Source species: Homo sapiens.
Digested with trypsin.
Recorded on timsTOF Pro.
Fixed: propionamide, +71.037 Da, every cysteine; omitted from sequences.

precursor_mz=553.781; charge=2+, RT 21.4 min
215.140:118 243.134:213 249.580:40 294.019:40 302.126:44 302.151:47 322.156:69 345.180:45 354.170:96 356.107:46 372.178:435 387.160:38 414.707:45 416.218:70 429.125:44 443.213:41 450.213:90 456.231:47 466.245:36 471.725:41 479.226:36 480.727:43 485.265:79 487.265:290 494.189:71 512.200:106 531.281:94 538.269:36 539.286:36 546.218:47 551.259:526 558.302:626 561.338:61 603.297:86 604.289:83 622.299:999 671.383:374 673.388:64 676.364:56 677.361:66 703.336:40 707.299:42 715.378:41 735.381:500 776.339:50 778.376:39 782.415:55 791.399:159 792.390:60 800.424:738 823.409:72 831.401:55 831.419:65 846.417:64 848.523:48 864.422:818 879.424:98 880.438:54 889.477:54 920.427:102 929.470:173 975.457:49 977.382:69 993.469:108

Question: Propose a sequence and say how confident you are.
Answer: LEEIATQM(ox)R, probability 99%

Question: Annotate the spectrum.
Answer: 322.156 -> y2 | 450.213 -> y3 | 551.259 -> y4 | 622.299 -> y5 | 735.381 -> y6 | 864.422 -> y7 | 993.469 -> y8 | 243.134 -> b2 | 372.178 -> b3 | 485.265 -> b4 | 487.265 -> y4-CH4SO | 558.302 -> y5-CH4SO | 604.289 -> y5-H2O | 671.383 -> y6-CH4SO | 800.424 -> y7-CH4SO | 846.417 -> y7-H2O | 929.470 -> y8-CH4SO | 975.457 -> y8-H2O | 354.170 -> b3-H2O | 215.140 -> a2 | 443.213 -> internal EEIA

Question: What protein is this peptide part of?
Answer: ATP-dependent 6-phosphofructokinase, platelet type (PFKP, Q01813), residues 488 to 496.

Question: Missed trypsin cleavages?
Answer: The peptide contains none.

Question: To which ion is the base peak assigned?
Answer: That's y5 at m/z 622.299, in other words the last 5 residues (ATQMR), charge 1+.